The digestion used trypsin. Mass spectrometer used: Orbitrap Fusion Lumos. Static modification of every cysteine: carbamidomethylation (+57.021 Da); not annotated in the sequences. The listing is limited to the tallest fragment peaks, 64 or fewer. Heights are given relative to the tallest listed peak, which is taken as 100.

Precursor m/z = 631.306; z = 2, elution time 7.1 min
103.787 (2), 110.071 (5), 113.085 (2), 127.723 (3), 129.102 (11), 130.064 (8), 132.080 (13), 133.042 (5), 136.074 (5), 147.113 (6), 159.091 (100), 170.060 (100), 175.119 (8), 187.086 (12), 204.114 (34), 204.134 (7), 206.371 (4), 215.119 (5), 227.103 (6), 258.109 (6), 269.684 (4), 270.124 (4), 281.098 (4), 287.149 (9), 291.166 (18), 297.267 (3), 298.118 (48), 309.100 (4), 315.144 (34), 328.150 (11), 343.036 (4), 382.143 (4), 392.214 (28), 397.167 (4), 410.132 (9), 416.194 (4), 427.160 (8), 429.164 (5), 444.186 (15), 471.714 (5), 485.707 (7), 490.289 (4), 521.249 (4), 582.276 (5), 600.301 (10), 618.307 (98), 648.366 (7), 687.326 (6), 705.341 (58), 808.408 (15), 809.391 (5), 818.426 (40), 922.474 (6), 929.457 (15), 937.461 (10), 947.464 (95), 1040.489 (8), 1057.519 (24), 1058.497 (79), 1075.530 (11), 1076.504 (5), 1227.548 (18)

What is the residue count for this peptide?
Peptide length = 11 residues.

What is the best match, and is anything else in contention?
#1 WQELSPETSGK	0.99

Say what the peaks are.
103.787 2 ?
110.071 5 ?
113.085 2 ?
127.723 3 ?
129.102 11 y(1)-H2O
130.064 8 ?
132.080 13 ?
133.042 5 ?
136.074 5 ?
147.113 6 y(1)
159.091 100 immonium W
170.060 100 ?
175.119 8 ?
187.086 12 ?
204.114 34 ?
204.134 7 y(2)
206.371 4 ?
215.119 5 ?
227.103 6 internal PE
258.109 6 internal QE
269.684 4 ?
270.124 4 ?
281.098 4 ?
287.149 9 a(2)
291.166 18 y(3)
297.267 3 ?
298.118 48 b(2)-NH3
309.100 4 ?
315.144 34 b(2)
328.150 11 internal PET
343.036 4 ?
382.143 4 ?
392.214 28 y(4)
397.167 4 ?
410.132 9 ?
416.194 4 a(3)
427.160 8 b(3)-NH3
429.164 5 ?
444.186 15 b(3)
471.714 5 ?
485.707 7 ?
490.289 4 ?
521.249 4 y(5)
582.276 5 ?
600.301 10 y(6)-H2O
618.307 98 y(6)
648.366 7 ?
687.326 6 y(7)-H2O
705.341 58 y(7)
808.408 15 ?
809.391 5 ?
818.426 40 y(8)
922.474 6 ?
929.457 15 y(9)-H2O
937.461 10 ?
947.464 95 y(9)
1040.489 8 ?
1057.519 24 y(10)-H2O
1058.497 79 ?
1075.530 11 y(10)
1076.504 5 ?
1227.548 18 ?

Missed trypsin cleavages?
Missed sites: 0.

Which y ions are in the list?
y1, y2, y3, y4, y5, y6, y7, y8, y9 and y10.

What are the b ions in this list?
b2 and b3.